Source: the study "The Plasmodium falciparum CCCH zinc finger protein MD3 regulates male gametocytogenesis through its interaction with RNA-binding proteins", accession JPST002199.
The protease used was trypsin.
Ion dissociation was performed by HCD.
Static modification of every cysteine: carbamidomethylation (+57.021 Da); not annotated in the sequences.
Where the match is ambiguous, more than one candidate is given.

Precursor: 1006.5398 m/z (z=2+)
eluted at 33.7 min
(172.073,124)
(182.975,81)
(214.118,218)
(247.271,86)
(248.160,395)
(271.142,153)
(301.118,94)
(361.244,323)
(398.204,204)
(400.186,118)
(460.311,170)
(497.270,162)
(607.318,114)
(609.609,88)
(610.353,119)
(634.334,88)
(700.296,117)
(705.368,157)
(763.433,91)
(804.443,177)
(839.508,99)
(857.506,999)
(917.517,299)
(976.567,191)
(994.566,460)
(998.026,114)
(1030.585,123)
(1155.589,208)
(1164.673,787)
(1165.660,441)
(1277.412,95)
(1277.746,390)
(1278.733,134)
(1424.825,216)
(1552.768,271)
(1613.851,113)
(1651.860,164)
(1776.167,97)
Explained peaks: y2 +TK = 248.160, y3 +L = 361.244, y4 +V = 460.311, y8 = 857.506, y9 +H = 994.566, y11 +GI = 1164.673, y12 +I = 1277.746, y13 +F = 1424.825, y14(2+) +T = 763.433, b2 +VN = 214.118, b3 +G = 271.142, b4 +E = 400.186, b11 = 1155.589, b15 = 1552.768, b16 +V = 1651.860, y8-H2O = 839.508, y9-H2O = 976.567, prec-NH3(2+) = 998.026, int(NG) = 172.073, int(PSNV) = 398.204, int(PSNVV) = 497.270, int(PSNVVL) = 610.353
Top candidate: VNGESTFIGIHPSNVVLTK
Confidence: medium
Competing matches: VNGESTFIGIHPSNVVITK (very low)
Neutral mass: 2011.065 Da